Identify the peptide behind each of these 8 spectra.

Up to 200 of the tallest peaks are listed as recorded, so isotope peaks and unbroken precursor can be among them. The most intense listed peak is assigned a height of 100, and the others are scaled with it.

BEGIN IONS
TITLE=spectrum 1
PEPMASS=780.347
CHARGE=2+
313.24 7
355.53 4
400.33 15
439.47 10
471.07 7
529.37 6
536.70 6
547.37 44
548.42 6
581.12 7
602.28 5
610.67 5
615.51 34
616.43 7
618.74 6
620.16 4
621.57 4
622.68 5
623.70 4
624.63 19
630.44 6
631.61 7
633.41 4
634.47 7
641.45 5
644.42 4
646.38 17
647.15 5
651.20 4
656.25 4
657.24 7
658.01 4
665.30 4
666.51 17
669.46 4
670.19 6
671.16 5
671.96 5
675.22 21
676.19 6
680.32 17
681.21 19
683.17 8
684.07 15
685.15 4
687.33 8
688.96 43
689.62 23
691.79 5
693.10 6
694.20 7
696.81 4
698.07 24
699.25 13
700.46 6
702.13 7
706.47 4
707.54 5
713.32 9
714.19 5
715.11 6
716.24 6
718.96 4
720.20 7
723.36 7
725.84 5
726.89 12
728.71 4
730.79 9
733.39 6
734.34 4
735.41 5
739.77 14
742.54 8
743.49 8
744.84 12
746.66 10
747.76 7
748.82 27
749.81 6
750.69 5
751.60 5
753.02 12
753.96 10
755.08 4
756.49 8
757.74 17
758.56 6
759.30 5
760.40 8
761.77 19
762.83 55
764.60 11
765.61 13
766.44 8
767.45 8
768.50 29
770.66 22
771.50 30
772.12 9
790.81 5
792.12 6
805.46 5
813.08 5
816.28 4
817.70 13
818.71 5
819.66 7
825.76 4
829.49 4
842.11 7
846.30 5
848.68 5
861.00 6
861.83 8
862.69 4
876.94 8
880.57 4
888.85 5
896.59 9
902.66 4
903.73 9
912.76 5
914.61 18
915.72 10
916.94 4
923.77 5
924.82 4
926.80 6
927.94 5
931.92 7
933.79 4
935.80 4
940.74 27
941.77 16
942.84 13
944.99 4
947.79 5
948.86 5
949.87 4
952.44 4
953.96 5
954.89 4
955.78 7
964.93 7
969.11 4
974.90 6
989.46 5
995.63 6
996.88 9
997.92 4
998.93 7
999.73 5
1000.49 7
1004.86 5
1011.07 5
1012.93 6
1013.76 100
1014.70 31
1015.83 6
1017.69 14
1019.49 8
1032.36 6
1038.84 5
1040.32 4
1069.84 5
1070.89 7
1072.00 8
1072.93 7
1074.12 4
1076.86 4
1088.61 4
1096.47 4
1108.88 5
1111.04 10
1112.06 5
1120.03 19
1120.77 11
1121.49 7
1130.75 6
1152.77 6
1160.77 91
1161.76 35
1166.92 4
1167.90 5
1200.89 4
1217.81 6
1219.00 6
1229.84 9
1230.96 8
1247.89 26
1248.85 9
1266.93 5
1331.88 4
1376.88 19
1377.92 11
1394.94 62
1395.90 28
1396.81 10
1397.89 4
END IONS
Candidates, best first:
- DINSLHSFVM[Oxidation]SFM[Oxidation] (99%)
Neutral mass: 1558.679 Da
Assignments: {"313.24": "y2", "400.33": "y3", "529.37": "y4-H2O", "547.37": "y4", "548.42": "y4 isotope", "624.63": "b11 2+", "646.38": "y5", "666.51": "y11 2+", "698.07": "b12 2+", "767.45": "b7", "771.50": "prec-H2O 2+", "880.57": "y7", "896.59": "b8-H2O", "914.61": "b8", "915.72": "b8 isotope", "1013.76": "b9", "1014.70": "b9 isotope", "1017.69": "y8", "1130.75": "y9", "1160.77": "b10", "1161.76": "b10 isotope", "1217.81": "y10", "1229.84": "b11-H2O", "1230.96": "b11-H2O isotope", "1247.89": "b11", "1248.85": "b11 isotope", "1331.88": "y11", "1376.88": "b12-H2O", "1377.92": "b12-H2O isotope", "1394.94": "b12", "1395.90": "b12 isotope"}

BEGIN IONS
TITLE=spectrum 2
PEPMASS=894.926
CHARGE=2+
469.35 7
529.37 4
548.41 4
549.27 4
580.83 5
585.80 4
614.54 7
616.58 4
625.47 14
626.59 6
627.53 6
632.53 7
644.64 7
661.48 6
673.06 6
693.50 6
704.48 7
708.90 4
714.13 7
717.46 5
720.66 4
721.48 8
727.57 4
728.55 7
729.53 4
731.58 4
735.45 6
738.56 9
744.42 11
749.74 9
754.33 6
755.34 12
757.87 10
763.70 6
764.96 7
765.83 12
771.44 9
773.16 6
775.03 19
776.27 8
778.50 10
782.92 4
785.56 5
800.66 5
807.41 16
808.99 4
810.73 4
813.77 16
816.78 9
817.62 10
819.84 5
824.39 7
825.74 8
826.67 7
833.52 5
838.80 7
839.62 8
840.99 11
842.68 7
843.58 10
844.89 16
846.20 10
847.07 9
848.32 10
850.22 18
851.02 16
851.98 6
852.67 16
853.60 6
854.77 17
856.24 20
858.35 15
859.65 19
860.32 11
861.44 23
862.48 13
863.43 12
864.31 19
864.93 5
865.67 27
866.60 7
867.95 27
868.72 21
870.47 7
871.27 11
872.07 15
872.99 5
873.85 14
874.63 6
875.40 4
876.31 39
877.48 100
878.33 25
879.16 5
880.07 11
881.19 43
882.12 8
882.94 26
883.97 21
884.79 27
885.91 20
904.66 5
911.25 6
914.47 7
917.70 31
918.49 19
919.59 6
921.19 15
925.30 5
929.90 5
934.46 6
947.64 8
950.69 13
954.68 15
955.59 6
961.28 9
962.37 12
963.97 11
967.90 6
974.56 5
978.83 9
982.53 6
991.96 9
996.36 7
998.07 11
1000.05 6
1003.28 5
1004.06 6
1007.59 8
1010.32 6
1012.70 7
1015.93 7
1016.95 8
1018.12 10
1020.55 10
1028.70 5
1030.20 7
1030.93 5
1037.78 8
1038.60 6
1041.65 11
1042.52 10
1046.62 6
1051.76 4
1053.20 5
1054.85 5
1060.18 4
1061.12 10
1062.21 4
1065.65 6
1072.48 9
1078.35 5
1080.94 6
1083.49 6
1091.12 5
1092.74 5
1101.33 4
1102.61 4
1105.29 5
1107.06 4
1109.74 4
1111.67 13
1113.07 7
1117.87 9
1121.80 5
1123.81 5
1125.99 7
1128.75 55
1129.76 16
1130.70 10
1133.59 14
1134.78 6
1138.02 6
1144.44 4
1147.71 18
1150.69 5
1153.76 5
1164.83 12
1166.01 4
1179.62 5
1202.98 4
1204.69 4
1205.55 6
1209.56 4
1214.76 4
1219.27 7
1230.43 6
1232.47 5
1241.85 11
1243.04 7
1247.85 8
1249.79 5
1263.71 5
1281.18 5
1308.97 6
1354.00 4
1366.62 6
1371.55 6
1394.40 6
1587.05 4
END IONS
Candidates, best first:
- ATNNFISSSEIGSGGYGK (90%)
Neutral mass: 1787.837 Da
Assignments: {"625.47": "y7", "626.59": "y7 isotope", "738.56": "y8", "807.41": "a8", "859.65": "y17 2+", "1041.65": "y11", "1128.75": "y12", "1129.76": "y12 isotope"}

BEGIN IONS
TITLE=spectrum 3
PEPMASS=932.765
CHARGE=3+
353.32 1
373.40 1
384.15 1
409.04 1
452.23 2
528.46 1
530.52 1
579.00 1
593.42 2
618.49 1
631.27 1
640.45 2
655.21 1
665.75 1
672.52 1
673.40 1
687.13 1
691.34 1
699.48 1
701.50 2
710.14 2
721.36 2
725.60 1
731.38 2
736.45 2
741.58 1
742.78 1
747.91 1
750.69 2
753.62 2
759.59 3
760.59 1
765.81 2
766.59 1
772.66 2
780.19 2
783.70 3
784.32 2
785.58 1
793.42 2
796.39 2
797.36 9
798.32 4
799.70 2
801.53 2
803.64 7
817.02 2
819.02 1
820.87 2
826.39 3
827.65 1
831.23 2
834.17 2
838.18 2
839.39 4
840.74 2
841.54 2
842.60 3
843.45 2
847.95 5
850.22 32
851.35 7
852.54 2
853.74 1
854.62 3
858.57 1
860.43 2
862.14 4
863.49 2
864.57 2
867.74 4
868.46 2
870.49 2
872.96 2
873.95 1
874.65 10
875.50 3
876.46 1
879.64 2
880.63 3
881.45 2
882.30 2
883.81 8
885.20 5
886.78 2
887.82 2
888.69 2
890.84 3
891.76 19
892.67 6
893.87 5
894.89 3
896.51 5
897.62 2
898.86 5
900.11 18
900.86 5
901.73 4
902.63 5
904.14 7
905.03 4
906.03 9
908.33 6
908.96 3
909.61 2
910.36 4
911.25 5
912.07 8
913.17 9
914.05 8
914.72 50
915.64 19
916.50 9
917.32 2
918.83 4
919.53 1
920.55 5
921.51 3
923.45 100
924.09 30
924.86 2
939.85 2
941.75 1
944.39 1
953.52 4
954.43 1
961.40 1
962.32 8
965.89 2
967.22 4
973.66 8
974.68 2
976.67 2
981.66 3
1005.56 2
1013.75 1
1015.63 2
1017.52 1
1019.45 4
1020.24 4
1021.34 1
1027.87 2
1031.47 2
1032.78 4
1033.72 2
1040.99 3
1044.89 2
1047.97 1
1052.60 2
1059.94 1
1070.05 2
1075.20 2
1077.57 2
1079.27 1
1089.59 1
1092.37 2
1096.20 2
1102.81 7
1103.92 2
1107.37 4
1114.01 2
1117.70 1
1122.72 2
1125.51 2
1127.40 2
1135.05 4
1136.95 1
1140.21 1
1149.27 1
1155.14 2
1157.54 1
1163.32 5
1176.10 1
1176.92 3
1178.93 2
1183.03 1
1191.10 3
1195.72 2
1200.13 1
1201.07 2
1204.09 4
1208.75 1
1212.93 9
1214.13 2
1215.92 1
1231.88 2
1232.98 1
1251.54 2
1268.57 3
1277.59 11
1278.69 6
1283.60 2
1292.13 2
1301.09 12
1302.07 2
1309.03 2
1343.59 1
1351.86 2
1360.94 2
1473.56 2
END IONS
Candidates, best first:
- VPPNKAEGAGGEAEEEEEVDETGVEPK (90%)
Neutral mass: 2795.273 Da
Assignments: {"759.59": "y7", "760.59": "y7 isotope", "797.36": "y23 3+", "874.65": "y8", "875.50": "y8 isotope", "900.11": "y26 3+", "962.32": "b19 2+", "967.22": "y18 2+", "973.66": "y9", "974.68": "y9 isotope", "1102.81": "y10", "1103.92": "y10 isotope", "1212.93": "b24 2+", "1231.88": "y11", "1232.98": "y11 isotope"}

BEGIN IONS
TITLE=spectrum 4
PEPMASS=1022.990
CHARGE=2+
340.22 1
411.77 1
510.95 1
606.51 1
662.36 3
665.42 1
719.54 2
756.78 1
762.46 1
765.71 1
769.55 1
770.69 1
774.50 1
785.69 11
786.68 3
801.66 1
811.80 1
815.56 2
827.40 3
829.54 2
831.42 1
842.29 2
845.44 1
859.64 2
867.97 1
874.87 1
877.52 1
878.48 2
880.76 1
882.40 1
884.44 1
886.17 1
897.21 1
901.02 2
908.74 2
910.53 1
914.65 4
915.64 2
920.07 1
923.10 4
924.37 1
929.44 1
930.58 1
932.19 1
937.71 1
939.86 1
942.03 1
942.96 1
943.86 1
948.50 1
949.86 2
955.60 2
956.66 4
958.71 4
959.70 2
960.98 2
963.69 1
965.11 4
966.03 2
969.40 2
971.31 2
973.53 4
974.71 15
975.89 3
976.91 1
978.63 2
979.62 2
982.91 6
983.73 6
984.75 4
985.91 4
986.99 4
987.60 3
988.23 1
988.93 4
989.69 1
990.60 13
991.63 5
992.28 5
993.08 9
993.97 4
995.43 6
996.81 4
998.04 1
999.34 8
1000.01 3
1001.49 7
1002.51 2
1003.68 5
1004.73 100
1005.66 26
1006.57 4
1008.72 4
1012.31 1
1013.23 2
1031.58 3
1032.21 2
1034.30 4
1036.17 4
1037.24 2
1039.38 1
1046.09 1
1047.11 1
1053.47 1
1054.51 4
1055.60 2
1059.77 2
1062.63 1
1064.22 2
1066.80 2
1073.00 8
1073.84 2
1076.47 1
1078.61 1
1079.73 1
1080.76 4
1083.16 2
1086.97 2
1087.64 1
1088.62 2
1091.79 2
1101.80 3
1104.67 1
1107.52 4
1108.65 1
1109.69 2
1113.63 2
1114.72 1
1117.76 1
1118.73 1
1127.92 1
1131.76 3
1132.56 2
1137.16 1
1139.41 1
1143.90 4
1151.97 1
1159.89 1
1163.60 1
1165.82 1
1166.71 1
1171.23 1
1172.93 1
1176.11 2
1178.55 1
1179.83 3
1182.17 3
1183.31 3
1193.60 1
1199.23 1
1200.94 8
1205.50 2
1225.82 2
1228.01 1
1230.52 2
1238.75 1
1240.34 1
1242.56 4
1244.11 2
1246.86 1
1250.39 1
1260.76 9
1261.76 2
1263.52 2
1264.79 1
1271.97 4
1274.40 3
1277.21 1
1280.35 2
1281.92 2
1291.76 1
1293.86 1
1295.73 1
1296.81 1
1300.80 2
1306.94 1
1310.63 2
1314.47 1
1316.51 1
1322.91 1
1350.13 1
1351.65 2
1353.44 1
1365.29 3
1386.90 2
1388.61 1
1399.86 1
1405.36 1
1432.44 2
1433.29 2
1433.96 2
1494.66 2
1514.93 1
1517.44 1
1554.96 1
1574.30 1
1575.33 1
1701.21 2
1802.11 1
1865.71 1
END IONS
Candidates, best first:
- TQTAEQDAGASAEPETLTPK (90%)
Neutral mass: 2043.965 Da
Assignments: {"785.69": "y7", "786.68": "y7 isotope", "908.74": "y18 2+", "914.65": "y8", "915.64": "y8 isotope", "955.60": "b10-H2O", "956.66": "b10-NH3", "973.53": "b10", "985.91": "y9", "1073.00": "y10", "1073.84": "y10 isotope", "1113.63": "b12-H2O", "1131.76": "b12", "1143.90": "y11", "1200.94": "y12", "1260.76": "b13", "1261.76": "b13 isotope", "1271.97": "y13", "1701.21": "b17"}

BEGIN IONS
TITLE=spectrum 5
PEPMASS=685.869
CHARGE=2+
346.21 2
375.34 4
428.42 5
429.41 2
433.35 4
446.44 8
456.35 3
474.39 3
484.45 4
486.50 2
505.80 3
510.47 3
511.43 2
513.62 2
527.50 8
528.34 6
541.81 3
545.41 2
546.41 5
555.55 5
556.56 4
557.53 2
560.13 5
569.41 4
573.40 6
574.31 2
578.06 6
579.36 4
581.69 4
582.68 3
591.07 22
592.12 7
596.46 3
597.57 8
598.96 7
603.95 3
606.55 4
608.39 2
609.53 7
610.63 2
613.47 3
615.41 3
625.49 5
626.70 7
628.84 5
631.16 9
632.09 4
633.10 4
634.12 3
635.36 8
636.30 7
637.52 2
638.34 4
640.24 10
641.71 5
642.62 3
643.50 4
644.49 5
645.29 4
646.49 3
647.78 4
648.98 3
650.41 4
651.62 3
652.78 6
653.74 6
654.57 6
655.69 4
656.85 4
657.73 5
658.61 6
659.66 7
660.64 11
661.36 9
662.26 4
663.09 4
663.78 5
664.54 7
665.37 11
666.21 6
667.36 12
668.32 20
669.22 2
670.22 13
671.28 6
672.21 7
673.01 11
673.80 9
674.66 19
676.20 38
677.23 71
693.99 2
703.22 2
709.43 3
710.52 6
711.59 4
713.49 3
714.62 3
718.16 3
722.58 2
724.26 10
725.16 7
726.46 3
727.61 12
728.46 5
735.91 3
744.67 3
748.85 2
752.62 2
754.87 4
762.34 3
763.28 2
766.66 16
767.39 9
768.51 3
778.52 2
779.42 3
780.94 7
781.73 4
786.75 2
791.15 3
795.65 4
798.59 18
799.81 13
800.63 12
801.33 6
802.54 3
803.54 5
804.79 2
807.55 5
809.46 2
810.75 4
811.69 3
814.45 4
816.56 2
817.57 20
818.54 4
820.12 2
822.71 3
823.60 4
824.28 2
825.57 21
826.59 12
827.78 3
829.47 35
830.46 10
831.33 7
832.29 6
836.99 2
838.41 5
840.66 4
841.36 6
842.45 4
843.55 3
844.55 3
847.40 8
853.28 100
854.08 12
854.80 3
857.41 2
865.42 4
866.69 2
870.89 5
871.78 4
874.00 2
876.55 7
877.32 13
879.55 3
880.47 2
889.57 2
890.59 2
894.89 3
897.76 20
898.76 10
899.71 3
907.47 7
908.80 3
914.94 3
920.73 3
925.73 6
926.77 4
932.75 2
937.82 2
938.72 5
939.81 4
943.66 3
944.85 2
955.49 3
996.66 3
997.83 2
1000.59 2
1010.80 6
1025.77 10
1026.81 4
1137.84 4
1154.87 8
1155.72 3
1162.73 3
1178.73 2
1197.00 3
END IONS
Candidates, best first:
- SSGEIVASLVGHSK (99%)
Neutral mass: 1369.723 Da
Assignments: {"428.42": "y4", "474.39": "b5", "527.50": "y5", "573.40": "b6", "574.31": "b6 isotope", "644.49": "b7", "677.23": "prec-H2O 2+", "727.61": "y7", "728.46": "y7 isotope", "798.59": "y8", "844.55": "b9", "897.76": "y9", "898.76": "y9 isotope", "943.66": "b10", "944.85": "b10 isotope", "1137.84": "b12"}

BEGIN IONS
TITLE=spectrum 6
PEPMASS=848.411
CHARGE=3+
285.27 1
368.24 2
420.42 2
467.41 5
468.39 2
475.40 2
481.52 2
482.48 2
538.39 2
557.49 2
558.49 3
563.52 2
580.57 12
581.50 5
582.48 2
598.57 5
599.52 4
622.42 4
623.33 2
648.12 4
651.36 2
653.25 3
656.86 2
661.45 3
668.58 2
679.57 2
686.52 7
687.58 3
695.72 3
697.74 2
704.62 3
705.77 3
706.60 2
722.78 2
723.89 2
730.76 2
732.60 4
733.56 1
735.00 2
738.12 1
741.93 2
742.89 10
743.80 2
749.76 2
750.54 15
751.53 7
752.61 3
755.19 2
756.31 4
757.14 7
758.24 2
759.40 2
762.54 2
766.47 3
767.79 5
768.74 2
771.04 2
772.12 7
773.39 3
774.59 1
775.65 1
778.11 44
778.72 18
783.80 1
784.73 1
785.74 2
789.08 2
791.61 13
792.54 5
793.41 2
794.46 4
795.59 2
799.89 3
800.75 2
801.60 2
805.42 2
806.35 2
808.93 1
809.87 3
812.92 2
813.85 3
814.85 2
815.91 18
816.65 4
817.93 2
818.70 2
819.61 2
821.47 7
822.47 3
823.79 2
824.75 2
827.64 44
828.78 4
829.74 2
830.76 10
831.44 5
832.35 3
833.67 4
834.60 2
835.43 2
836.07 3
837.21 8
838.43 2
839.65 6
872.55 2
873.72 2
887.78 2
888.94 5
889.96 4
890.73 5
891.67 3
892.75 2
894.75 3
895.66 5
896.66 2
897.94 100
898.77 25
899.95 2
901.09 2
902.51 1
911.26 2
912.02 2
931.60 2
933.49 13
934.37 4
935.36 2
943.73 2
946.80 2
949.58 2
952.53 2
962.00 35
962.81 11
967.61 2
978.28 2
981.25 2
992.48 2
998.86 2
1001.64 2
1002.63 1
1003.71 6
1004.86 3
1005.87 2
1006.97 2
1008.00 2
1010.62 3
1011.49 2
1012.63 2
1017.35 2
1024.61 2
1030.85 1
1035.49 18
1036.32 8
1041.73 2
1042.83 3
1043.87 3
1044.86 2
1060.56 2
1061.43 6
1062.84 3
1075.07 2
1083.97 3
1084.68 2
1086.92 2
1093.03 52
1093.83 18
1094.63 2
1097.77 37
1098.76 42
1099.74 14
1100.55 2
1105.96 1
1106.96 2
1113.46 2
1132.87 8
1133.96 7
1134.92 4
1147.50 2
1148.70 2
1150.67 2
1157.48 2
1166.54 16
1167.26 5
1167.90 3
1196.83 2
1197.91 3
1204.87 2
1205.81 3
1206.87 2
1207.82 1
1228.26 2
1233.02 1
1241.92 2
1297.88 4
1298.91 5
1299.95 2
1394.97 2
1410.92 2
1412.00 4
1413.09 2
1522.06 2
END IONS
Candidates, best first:
- VLM[Oxidation]DM[Oxidation]GAPYSNTVELVSFHSVSK (99%)
Neutral mass: 2542.211 Da
Assignments: {"475.40": "b4", "557.49": "y5", "622.42": "b5", "623.33": "b5 isotope", "704.62": "y6", "750.54": "b7", "751.53": "b7 isotope", "778.11": "y21 3+", "791.61": "y7", "792.54": "y7 isotope", "827.64": "b15 2+", "890.73": "y8", "891.67": "y8 isotope", "897.94": "y16 2+", "1003.71": "y9", "1004.86": "y9 isotope", "1010.62": "b9", "1011.49": "b9 isotope", "1035.49": "y19 2+", "1097.77": "b10", "1132.87": "y10", "1133.96": "y10 isotope"}

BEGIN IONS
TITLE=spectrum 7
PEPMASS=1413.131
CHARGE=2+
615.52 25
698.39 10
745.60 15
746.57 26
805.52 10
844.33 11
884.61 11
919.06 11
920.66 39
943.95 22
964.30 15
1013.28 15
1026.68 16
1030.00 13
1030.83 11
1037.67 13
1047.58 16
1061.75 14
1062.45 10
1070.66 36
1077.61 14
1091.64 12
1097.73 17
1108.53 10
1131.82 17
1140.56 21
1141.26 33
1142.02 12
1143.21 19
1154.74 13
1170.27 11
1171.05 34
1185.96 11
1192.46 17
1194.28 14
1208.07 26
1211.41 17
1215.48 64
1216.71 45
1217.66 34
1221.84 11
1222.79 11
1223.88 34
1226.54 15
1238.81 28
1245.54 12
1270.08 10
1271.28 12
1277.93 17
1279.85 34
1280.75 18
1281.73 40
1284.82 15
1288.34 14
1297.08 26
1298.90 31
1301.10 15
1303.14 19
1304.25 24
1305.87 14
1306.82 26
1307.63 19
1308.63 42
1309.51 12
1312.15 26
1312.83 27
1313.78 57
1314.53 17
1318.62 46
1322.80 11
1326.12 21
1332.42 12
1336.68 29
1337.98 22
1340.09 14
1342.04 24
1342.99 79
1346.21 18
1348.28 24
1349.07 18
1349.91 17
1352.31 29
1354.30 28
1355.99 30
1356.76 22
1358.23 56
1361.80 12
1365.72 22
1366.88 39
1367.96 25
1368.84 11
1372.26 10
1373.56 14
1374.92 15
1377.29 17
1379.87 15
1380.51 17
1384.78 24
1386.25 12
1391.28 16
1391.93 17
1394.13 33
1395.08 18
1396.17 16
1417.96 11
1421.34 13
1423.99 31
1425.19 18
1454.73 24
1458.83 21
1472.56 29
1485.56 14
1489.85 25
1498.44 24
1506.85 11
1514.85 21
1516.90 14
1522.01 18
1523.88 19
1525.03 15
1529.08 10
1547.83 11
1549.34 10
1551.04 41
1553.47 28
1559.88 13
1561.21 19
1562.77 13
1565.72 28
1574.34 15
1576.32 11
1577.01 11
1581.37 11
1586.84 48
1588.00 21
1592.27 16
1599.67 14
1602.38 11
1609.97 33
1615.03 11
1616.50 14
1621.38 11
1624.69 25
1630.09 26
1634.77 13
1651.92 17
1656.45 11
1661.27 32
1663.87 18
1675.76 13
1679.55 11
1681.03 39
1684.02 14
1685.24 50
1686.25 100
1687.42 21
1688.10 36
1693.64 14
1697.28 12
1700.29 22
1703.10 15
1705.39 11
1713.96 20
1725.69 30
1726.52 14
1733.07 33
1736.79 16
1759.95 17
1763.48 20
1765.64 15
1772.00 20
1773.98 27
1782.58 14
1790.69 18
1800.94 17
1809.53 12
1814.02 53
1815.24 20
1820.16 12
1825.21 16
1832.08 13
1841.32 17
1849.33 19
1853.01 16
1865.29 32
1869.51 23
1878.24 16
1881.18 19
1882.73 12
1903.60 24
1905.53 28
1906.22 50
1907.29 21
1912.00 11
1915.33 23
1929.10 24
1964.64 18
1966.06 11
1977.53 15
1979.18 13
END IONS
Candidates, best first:
- YSVGIDDFDNLYGSSDDTDMVAQVAK (90%)
Neutral mass: 2824.247 Da
Assignments: {"615.52": "y6", "746.57": "y7", "1077.61": "y10", "1279.85": "y12", "1280.75": "y12 isotope", "1366.88": "y13", "1367.96": "y13 isotope", "1384.78": "b12-H2O", "1423.99": "y14", "1425.19": "y14 isotope", "1586.84": "y15", "1588.00": "y15 isotope", "1814.02": "y17", "1929.10": "y18"}

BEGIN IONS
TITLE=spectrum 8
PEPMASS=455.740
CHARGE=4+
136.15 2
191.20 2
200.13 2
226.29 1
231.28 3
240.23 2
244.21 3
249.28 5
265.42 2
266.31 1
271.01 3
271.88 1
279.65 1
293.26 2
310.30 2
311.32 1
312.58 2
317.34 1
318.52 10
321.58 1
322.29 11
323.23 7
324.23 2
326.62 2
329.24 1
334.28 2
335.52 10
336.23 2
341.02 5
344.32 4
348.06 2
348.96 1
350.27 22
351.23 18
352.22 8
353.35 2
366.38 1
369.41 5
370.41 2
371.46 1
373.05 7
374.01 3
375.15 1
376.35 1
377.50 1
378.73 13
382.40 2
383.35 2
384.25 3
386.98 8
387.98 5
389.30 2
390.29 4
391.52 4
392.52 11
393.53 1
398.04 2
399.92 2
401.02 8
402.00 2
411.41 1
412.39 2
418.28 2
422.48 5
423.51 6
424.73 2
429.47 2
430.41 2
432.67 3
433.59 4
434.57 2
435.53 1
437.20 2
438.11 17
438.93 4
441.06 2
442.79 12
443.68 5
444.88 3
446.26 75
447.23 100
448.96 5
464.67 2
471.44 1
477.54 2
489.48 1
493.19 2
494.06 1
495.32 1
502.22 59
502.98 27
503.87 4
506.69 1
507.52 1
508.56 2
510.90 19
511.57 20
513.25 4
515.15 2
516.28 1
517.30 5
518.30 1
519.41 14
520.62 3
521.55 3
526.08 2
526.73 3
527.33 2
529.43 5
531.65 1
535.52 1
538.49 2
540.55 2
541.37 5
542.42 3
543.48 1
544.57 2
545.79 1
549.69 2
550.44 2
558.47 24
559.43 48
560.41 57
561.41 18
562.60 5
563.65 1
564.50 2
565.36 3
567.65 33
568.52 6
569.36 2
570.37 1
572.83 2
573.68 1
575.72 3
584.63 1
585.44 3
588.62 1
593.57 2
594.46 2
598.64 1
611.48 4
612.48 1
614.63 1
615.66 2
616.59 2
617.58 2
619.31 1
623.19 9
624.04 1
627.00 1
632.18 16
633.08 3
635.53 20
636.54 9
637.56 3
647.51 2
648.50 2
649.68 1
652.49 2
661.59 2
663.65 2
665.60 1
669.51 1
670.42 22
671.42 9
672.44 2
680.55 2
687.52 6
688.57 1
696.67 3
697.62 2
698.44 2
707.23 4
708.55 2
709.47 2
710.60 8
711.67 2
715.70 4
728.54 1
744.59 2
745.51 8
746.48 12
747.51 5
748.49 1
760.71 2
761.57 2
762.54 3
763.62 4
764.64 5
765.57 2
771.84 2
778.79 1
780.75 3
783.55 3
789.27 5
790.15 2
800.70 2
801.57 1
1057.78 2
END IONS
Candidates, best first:
- KHYEELQEKPFFPK (99%)
Neutral mass: 1818.931 Da
Assignments: {"244.21": "y2", "318.52": "y5 2+", "378.73": "y9 3+", "447.23": "y7 2+", "510.90": "y8 2+", "567.65": "y9 2+", "632.18": "y10 2+", "635.53": "y5", "636.54": "y5 isotope", "670.42": "b5-NH3", "671.42": "b5-NH3 isotope", "745.51": "y6-H2O", "746.48": "y6-NH3", "747.51": "y6-NH3 isotope"}

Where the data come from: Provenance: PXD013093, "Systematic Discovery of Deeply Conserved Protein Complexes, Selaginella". Taxonomy: Selaginella moellendorffii. The protease here was trypsin. Instrument: Orbitrap Fusion Lumos. MS2 resolution: low (0.5 m/z tolerance).